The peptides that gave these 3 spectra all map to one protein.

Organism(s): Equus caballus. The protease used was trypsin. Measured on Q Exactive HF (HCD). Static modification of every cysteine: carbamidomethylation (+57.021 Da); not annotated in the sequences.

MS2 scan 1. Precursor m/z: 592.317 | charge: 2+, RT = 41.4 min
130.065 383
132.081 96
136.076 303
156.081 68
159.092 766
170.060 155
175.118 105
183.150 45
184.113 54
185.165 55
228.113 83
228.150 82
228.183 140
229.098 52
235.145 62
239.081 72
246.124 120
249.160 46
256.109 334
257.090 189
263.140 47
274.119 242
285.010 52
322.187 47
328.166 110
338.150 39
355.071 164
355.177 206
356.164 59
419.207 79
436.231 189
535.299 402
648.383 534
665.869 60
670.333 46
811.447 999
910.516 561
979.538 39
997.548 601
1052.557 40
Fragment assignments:
175.118 → y1
322.187 → y2
436.231 → y3
535.299 → y4
648.383 → y5
811.447 → y6
910.516 → y7
997.548 → y8
274.119 → b2
419.207 → y3-NH3
979.538 → y8-H2O
256.109 → b2-H2O
355.177 → b3-H2O
246.124 → a2
235.145 → int VY-CO
263.140 → int VY
136.076 → imm(Y)
159.092 → imm(W)
Rank 1: WSVYLVNFR
P(correct): 99%

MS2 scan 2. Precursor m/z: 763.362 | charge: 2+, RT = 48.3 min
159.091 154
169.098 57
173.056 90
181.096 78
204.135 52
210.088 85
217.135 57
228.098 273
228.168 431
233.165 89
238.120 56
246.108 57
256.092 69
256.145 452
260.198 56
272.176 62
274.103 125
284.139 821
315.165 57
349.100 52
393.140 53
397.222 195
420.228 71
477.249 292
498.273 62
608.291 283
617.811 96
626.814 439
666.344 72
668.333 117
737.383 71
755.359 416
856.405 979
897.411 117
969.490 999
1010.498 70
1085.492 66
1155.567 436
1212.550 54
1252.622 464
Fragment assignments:
260.198 → y2
420.228 → y3
477.249 → y4
608.291 → y5
755.359 → y6
856.405 → y7
969.490 → y8
1155.567 → y9
1252.622 → y10
626.814 → y10++
173.056 → b2
274.103 → b3
617.811 → y10-H2O++
668.333 → y11-H2O++
256.092 → b3-H2O
246.108 → a3
256.145 → int PW-CO
284.139 → int PW
349.100 → int MGC
397.222 → int PWL
498.273 → int TPWL
159.091 → imm(W)
Rank 1: DGTPWLTFMGCLK
P(correct): 99%
Further peaks fit a co-eluting peptide: FIYNDLITPAMICAGYLEGK, 3+, precursor 763.71. Ions: y2 204.135, y6 666.344, y7 737.383, y8 897.411, y9 1010.498

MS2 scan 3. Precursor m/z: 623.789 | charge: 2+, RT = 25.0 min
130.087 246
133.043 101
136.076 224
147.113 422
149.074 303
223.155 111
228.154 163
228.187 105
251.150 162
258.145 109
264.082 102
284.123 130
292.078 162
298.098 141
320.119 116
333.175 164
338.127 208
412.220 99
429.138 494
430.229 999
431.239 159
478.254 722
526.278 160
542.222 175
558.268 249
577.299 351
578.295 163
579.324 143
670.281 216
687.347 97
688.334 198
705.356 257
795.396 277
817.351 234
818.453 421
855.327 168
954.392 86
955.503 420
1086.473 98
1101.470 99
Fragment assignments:
147.113 → y1
333.175 → y3
430.229 → y4
577.299 → y5
705.356 → y6
955.503 → y8
478.254 → y8++
558.268 → y9++
292.078 → b2
429.138 → b3
542.222 → b4
670.281 → b5
817.351 → b6
130.087 → y1-NH3
258.145 → y2-H2O
412.220 → y4-H2O
687.347 → y6-H2O
688.334 → y6-NH3
954.392 → b8-NH3
264.082 → a2
223.155 → int HL-CO
251.150 → int HL
284.123 → int PGE
298.098 → int CH
526.278 → int HLQF
133.043 → imm(C(cam))
Rank 1: MCHLQFPGEK
P(correct): 99%

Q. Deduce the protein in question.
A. Prostate and testis expressed 1 (PATE1, F7AWN0).

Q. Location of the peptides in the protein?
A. MCHLQFPGEK (48-57), DGTPWLTFMGCLK (82-94), WSVYLVNFR (104-112).

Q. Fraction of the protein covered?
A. They cover 32 of 124 residues (26%).